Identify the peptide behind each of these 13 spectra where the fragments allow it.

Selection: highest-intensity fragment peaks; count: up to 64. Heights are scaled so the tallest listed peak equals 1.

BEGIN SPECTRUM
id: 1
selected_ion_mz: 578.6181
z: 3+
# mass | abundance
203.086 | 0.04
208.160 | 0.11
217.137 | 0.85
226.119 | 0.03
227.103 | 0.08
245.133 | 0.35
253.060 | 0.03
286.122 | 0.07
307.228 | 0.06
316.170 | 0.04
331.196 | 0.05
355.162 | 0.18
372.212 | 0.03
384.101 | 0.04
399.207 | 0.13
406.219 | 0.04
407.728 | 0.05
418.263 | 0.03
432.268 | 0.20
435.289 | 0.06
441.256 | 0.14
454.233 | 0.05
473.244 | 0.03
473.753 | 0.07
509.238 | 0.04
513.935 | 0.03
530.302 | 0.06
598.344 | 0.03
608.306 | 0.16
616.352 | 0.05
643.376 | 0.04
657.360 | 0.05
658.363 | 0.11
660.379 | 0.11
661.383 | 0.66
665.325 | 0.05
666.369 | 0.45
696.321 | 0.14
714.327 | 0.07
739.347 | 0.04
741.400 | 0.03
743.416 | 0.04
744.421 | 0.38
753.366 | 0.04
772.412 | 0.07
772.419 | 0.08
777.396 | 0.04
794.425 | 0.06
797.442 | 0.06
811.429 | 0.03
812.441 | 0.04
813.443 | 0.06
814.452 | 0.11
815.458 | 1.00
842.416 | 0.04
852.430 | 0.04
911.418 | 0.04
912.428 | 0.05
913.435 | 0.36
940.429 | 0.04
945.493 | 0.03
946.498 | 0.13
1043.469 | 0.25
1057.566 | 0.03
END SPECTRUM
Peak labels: y3 +PYR[Label:13C(6)] (441.256), y5 +PQ (666.369), y6 +Q (794.425), b6 (714.327), b8 +PE (940.429), y6-NH3 (777.396), b4-H3PO4 (432.268), b6-H3PO4 (616.352), b6-H2O (696.321), a8 (912.428)
Top hit: R[Label:13C(6)]TS[Phospho]VPSPEQPQPYR[Label:13C(6)] 45%; R[Label:13C(6)]TSVPS[Phospho]PEQPQPYR[Label:13C(6)] 15%; R[Label:13C(6)]T[Phospho]SVPSPEQPQPYR[Label:13C(6)] 15%

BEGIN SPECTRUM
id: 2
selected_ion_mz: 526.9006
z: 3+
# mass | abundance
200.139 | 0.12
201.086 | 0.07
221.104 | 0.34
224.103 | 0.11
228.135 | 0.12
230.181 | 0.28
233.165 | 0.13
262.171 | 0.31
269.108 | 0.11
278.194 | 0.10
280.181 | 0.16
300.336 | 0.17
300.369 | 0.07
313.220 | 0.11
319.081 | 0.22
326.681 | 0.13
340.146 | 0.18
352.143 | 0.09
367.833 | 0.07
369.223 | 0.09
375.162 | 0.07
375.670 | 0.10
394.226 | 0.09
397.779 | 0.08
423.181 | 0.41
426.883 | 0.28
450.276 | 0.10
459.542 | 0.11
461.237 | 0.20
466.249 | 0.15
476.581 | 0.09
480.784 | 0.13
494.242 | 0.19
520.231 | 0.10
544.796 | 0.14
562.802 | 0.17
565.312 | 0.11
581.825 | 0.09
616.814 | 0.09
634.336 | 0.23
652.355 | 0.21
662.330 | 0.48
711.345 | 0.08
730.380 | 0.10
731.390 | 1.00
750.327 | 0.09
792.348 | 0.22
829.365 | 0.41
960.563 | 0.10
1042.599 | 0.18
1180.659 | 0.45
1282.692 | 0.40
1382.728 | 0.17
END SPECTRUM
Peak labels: y2 +EK[Label:2H(4)] (280.181), y4 +GE (466.249), y5 +V (565.312), y7 +PS[Phospho] (829.365), y11 3+ (459.542), b3 +AMH (340.146), b6 +T[Phospho]PK[Label:2H(4)] (750.327), b6 2+ (375.670), y2-H2O (262.171), y6-H3PO4 (634.336), y7-H3PO4 (731.390), y9-H3PO4 (960.563), y9-H3PO4 2+ (480.784), b4-H3PO4 (423.181), b5-H3PO4 (520.231), b6-H3PO4 (652.355), b6-H3PO4 2+ (326.681), prec-H3PO4 3+ (494.242), int(PK[Label:2H(4)]) (230.181), int(MH) (269.108), int(HT[Phospho]) (319.081)
Top hit: AMHT[Phospho]PK[Label:2H(4)]PS[Phospho]VGEEK[Label:2H(4)] 99%
Theoretical neutral mass: 1577.6802 Da

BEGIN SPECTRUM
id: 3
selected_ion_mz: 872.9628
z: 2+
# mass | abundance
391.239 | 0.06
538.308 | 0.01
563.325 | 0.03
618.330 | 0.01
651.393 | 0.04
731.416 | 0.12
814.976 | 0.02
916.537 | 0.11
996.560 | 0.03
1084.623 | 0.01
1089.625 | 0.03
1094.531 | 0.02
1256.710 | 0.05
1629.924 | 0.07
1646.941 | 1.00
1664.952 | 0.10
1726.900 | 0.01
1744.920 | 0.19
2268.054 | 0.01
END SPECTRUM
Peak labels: y5 (563.325), y7 +PA (731.416), y10 +PVS[Phospho] (1094.531), b3 +R[Label:13C(6)]ID (391.239), b4 +F (538.308), b5 +I (651.393), y10-H3PO4 (996.560), y12-H3PO4 (1256.710), b8-H3PO4 (916.537), b10-H3PO4 (1084.623), prec (1744.920)
Top hit: R[Label:13C(6)]IDFIPVS[Phospho]PAPSPTR[Label:13C(6)] 90%
Theoretical neutral mass: 1743.9112 Da

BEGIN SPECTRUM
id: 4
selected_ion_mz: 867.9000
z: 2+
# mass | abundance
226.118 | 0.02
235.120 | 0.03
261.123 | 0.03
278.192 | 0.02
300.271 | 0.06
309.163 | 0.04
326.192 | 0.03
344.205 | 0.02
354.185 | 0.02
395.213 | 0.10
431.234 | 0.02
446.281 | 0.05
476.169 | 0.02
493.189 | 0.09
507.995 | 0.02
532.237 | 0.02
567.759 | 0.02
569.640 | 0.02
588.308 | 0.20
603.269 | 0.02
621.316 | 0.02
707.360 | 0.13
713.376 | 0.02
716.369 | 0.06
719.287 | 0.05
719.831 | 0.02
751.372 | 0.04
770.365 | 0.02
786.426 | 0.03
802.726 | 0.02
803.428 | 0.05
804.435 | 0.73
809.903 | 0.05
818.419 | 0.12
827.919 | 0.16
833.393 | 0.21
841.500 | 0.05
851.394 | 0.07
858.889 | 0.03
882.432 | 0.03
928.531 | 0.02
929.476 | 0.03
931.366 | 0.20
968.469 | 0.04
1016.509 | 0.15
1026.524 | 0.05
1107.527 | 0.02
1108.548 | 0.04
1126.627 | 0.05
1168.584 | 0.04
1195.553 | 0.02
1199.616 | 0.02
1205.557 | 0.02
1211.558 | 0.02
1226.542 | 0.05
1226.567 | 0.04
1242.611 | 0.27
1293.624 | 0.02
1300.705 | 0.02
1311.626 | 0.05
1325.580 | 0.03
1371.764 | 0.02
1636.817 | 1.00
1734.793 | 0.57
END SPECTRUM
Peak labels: y2 +YR[Label:13C(6)] (344.205), y3 +S (431.234), y6 +PYL (804.435), y8 +PD (1016.509), y10 +PE (1242.611), b2 +YR[Label:13C(6)] (326.192), b3 +S[Phospho] (493.189), b5 +PE (719.287), b7 +PD (931.366), y6-H2O (786.426), y11-H3PO4 (1311.626), b2-NH3 (309.163), b3-H3PO4 (395.213), b3-NH3 (476.169), b7-H3PO4 (833.393), b11-H3PO4 (1293.624), prec-H2O 2+ (858.889), prec (1734.793)
Top hit: YR[Label:13C(6)]S[Phospho]PEPDPYLSYR[Label:13C(6)] 99%
Theoretical neutral mass: 1733.7853 Da

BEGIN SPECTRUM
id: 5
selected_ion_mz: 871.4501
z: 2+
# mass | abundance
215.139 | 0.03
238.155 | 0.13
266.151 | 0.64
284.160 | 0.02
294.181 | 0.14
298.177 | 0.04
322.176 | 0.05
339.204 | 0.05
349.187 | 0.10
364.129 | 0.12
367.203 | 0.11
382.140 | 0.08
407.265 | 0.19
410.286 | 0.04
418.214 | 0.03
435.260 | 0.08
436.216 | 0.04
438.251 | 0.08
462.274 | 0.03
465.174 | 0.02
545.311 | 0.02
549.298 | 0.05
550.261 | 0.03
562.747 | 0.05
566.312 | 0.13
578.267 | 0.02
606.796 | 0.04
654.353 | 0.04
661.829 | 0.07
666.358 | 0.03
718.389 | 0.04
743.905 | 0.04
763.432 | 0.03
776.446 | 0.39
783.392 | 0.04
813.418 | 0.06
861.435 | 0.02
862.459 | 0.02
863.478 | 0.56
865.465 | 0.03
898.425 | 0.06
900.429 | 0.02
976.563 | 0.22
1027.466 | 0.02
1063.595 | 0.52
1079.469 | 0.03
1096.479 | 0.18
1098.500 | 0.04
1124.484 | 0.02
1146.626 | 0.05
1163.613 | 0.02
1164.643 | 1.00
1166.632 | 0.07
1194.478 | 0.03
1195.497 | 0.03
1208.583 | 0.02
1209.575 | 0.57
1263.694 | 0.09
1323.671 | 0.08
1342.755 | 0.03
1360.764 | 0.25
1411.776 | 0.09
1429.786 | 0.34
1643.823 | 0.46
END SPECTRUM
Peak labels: y4 (438.251), y5 +Q (566.312), y7 +PI (776.446), y8 +S (863.478), y9 +I (976.563), y10 +S (1063.595), y11 +T (1164.643), y13 +PV (1360.764), b2 +LT (215.139), b3 +S[Phospho] (382.140), y11-H2O (1146.626), y13-H2O (1342.755), y14-H3PO4 (1429.786), b3-H3PO4 (284.160), b3-H2O (364.129), int(PVT) (298.177), int(PIQ) (339.204), int(TS[Phospho]PV) (465.174)
Top hit: LTS[Phospho]PVTSISPIQASEK[Label:2H(4)] 98%
Theoretical neutral mass: 1740.8849 Da

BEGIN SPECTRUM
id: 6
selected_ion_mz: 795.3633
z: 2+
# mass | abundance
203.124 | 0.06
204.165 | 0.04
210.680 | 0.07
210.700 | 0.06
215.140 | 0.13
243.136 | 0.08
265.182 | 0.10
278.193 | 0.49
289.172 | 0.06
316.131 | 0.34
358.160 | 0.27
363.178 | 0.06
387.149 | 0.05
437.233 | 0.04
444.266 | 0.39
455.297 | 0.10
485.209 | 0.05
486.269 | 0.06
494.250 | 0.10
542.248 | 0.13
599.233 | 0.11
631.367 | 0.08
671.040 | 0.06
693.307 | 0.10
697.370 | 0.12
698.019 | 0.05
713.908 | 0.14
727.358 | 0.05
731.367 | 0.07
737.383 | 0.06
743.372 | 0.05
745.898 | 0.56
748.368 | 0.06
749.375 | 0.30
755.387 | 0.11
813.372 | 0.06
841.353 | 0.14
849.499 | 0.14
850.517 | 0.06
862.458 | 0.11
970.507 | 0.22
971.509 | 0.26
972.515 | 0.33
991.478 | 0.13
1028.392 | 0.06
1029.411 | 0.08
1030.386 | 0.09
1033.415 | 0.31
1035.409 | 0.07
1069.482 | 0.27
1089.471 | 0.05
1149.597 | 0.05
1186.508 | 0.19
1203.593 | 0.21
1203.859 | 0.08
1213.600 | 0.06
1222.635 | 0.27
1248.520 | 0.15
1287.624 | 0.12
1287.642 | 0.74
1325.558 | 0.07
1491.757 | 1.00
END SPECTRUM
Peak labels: y3 +GGK[Label:2H(4)] (265.182), y5 +GD (437.233), y6 +G (494.250), y9 +PSA (749.375), y10 +L (862.458), y13 +PDE (1203.593), b3 +GR[Label:13C(6)]S[Phospho] (387.149), b5 +PD (599.233), b7 +EL (841.353), b13 (1325.558), y4-NH3 (363.178), y9-H2O (731.367), b2-NH3 (203.124), b3-H3PO4 (289.172), b7-H3PO4 (743.372)
Top hit: GR[Label:13C(6)]S[Phospho]PDELPSAGGDGGK[Label:2H(4)] 85%
Theoretical neutral mass: 1588.7128 Da

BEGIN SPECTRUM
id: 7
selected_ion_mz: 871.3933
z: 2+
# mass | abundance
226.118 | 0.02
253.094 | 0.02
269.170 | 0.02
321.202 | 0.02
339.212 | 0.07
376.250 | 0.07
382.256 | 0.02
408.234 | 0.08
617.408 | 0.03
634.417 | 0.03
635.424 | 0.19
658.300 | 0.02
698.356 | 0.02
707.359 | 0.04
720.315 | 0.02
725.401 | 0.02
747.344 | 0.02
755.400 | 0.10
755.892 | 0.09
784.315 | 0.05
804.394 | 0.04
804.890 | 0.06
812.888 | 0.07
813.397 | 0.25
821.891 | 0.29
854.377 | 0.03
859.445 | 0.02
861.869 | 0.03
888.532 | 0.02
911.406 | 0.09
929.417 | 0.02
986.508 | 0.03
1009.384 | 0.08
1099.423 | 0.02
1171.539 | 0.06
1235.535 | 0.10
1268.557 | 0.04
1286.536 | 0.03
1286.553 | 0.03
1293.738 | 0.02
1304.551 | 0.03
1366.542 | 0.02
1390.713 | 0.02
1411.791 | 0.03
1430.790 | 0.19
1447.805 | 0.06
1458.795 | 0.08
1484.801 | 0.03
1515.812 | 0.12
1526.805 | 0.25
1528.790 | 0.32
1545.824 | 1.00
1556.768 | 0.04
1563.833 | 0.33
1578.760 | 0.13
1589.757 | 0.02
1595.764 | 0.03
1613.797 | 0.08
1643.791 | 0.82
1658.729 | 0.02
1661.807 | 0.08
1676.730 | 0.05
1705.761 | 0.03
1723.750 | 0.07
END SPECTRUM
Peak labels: y3 +PQK[Label:2H(4)] (376.250), y5 +PR[Label:13C(6)] (635.424), y8 +PSS[Phospho] (986.508), b2 +DH (253.094), b11 (1366.542), y8-H3PO4 (888.532), b6-H3PO4 (658.300), b9-H3PO4 (1009.384), b11-H3PO4 (1268.557), b13-H3PO4 2+ (747.344)
Top hit: DHSS[Phospho]SR[Label:13C(6)]PSS[Phospho]PR[Label:13C(6)]PQK[Label:2H(4)] 30%; DHS[Phospho]SSR[Label:13C(6)]PSS[Phospho]PR[Label:13C(6)]PQK[Label:2H(4)] 30%; DHSSS[Phospho]R[Label:13C(6)]PSS[Phospho]PR[Label:13C(6)]PQK[Label:2H(4)] 25%

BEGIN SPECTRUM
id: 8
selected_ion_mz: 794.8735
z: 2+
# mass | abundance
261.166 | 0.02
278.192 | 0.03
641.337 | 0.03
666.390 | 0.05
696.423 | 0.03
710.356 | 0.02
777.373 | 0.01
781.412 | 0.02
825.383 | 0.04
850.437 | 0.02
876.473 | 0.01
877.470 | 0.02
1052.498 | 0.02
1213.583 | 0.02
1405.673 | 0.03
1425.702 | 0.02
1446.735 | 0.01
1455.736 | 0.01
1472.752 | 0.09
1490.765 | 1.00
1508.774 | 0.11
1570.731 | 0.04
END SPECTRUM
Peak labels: y2 +PR[Label:13C(6)] (278.192), y6 (666.390), y7 +D (781.412), b5 (641.337), y2-NH3 (261.166), y8-H3PO4 (850.437), y10-H3PO4 (1052.498), b6-H3PO4 (710.356), b7-H3PO4 (825.383), b11-H3PO4 (1213.583)
Top hit: LYR[Label:13C(6)]SDS[Phospho]DSSTLPR[Label:13C(6)] 90%
Theoretical neutral mass: 1587.7333 Da

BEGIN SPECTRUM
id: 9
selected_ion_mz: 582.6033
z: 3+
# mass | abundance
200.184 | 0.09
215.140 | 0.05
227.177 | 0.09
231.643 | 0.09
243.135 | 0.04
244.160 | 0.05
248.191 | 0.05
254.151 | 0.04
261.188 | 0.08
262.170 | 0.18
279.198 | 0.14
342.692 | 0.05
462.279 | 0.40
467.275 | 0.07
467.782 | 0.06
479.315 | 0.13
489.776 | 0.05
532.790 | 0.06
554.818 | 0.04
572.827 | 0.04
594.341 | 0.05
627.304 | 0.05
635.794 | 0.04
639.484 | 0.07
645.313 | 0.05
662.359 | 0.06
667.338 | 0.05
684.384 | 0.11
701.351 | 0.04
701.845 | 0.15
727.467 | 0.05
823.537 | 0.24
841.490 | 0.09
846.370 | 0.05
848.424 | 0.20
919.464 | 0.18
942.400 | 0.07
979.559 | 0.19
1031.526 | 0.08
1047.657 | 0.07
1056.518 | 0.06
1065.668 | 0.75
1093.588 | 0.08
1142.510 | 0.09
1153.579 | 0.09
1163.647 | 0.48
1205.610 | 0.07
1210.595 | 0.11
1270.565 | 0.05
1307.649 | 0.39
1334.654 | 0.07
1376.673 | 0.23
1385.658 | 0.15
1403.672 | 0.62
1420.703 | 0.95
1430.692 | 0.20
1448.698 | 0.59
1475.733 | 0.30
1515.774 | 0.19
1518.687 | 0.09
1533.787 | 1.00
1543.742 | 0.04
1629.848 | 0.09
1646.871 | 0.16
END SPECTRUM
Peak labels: y4 (462.279), y4 2+ (231.643), y6 +AE (662.359), y8 +GE (848.424), y9 +A (919.464), y10 +H (1056.518), y11 +P (1153.579), y12 +G (1210.595), y13 +P (1307.649), y14-H3PO4 (1376.673), y15-H3PO4 (1475.733), b3-H2O (254.151)
Top hit: ATVS[Phospho]PGPHAGEAEPPSR[Label:13C(6)] 85%; AT[Phospho]VSPGPHAGEAEPPSR[Label:13C(6)] 15%
Theoretical neutral mass: 1744.7877 Da

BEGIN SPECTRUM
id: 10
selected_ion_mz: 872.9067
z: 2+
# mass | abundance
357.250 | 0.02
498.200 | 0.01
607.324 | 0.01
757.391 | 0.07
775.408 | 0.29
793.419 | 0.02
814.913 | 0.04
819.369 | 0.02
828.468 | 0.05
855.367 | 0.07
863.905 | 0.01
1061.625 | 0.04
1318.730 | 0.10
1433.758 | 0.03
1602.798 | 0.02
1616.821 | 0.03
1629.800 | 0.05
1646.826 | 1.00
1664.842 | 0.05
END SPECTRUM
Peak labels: y8 (828.468), y10 +AR[Label:13C(6)] (1061.625), y13 +AGE (1318.730), y14 +D (1433.758), b9-H3PO4 (819.369), prec-H2O 2+ (863.905)
Top hit: S[Phospho]GSDAGEAR[Label:13C(6)]PPTPASPR[Label:13C(6)] 60%; SGS[Phospho]DAGEAR[Label:13C(6)]PPTPASPR[Label:13C(6)] 30%

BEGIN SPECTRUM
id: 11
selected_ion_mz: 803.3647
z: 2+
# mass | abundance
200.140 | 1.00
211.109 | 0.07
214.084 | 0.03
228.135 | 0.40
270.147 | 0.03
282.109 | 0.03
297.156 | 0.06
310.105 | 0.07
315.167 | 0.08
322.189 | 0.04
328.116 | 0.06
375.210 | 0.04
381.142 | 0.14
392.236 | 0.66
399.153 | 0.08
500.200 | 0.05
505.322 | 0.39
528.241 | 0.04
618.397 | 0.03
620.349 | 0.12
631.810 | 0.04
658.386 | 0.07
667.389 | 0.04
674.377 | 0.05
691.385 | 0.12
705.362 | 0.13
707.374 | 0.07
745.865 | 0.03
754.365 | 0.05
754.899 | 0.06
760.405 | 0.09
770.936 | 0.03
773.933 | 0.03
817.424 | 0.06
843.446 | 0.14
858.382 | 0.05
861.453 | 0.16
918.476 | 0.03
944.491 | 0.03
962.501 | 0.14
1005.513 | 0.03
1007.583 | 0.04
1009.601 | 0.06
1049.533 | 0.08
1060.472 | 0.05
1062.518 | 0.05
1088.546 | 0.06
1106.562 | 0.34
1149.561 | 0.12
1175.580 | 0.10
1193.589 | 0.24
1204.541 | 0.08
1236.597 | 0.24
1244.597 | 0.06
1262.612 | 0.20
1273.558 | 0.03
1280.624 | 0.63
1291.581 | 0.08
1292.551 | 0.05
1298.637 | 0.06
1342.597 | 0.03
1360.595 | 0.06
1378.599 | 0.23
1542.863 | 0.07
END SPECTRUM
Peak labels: y3 +PNR[Label:13C(6)] (392.236), y4 +L (505.322), y5 +D (620.349), y6 +A (691.385), y7 +S[Phospho] (858.382), y9 +TT (1060.472), y11 +GS (1204.541), y12 +S (1291.581), y13 +S (1378.599), b2 +NI (228.135), b3 +S (315.167), y3-NH3 (375.210), y7-H3PO4 (760.405), y8-H3PO4 (861.453), y9-H3PO4 (962.501), y10-H3PO4 (1049.533), y11-H3PO4 (1106.562), y12-H3PO4 (1193.589), y12-H2O (1273.558), y13-H3PO4 (1280.624), y13-H2O (1360.595), b2-NH3 (211.109), b3-H2O (297.156), b6-H2O (528.241), a2 (200.140)
Top hit: NISSGSTTS[Phospho]ADLPNR[Label:13C(6)] 98%
Theoretical neutral mass: 1604.7139 Da

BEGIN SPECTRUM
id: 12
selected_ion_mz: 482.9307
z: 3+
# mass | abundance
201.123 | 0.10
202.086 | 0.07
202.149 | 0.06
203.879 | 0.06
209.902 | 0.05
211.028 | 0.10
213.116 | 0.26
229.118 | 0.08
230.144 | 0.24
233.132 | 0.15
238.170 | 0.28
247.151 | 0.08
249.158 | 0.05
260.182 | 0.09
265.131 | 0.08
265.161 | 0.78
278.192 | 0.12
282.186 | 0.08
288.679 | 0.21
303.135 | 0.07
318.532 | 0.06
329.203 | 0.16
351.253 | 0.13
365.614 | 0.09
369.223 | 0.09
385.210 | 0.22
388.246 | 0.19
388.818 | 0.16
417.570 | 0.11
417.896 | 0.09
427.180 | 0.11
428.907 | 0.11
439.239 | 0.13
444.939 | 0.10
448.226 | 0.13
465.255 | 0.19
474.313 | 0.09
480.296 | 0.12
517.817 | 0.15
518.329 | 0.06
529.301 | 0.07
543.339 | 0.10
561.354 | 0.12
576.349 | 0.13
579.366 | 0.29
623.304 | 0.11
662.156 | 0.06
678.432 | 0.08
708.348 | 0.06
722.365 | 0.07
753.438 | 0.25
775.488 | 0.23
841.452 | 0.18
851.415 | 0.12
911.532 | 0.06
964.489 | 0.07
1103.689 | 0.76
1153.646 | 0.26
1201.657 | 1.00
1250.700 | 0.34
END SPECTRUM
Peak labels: y2 +PR[Label:13C(6)] (278.192), y4 +PV (474.313), b2 +R[Label:13C(6)]P (260.182), b3 +S[Phospho] (427.180), b6 +PLA (708.348), b3-H3PO4 (329.203)
Top hit: R[Label:13C(6)]PS[Phospho]PLAHQPVPR[Label:13C(6)] 35%

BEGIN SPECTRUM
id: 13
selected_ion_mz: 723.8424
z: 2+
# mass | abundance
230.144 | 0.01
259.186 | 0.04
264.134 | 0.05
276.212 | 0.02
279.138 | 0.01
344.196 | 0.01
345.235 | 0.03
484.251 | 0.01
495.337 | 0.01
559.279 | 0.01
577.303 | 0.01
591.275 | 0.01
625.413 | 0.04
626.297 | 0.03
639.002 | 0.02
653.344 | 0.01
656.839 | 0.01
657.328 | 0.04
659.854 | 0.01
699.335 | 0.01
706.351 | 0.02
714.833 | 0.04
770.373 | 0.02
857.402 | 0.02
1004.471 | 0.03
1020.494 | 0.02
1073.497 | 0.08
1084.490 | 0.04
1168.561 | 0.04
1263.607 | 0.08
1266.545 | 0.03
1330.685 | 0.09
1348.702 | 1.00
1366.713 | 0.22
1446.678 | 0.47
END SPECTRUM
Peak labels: y6 (699.335), y7 +A (770.373), y8 +S (857.402), y9 +F (1004.471), b2 +LR[Label:13C(6)] (276.212), b11 (1266.545), y2-NH3 (279.138), y10-H3PO4 (1073.497), b2-NH3 (259.186), b3-H3PO4 (345.235), b11-H3PO4 (1168.561), prec-H2O 2+ (714.833), prec (1446.678)
Top hit: LR[Label:13C(6)]S[Phospho]FSASQSTDR[Label:13C(6)] 90%
Theoretical neutral mass: 1445.6703 Da

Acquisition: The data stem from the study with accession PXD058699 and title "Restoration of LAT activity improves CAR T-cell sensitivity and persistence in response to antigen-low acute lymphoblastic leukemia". Sample species: Homo sapiens. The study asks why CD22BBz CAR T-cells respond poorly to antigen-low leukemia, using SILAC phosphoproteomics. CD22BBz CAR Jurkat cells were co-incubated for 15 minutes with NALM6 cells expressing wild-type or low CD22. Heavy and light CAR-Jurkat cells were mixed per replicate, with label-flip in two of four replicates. The digesting enzyme was trypsin. Instrument | Q Exactive HF-X. Fragment peaks have been charge-reduced to 1+ wherever their charge could be determined.